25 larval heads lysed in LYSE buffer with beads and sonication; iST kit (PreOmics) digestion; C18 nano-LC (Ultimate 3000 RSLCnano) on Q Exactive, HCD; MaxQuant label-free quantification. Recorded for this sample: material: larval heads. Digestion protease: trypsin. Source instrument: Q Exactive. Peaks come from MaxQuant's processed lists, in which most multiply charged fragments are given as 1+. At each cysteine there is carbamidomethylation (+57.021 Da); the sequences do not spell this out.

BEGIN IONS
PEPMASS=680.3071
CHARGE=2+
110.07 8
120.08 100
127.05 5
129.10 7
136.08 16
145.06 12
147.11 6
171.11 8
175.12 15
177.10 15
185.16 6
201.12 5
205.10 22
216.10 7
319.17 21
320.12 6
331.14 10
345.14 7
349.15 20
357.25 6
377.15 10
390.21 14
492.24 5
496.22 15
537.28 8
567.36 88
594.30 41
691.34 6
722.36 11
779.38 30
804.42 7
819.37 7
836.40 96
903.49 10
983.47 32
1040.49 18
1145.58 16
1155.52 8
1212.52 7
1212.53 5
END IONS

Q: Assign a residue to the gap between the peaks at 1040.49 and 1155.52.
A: Delta = 115.03; match: asparagine (N) with deamidation (residue mass 115.03).

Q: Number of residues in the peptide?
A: Peptide length = 14 residues.

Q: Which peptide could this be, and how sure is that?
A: FGN[+0.9840]GFGGQGFAGSR
Conf.: firm

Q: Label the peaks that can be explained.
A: {"y1": 175.12, "y3": 319.17, "y4": 390.21, "y5": 537.28, "y6": 594.30, "y7": 722.36, "y8": 779.38, "y9": 836.40, "y10": 983.47, "y10^2": 492.24, "y11": 1040.49, "y12": 1155.52, "y13": 1212.53, "b2": 205.10, "b3": 320.12, "b4": 377.15, "y9-NH3": 819.37, "a2": 177.10, "a4": 349.15, "internal GS-H2O": 127.05, "internal GS": 145.06, "internal AGS": 216.10, "imm(F)": 120.08}

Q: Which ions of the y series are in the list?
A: y1, y3, y4, y5, y6, y7, y8, y9, y10, y11, y12 and y13.

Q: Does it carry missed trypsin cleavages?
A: No.

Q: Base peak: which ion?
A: m/z: 120.08 | Ion: imm(F) | Description: the immonium ion of phenylalanine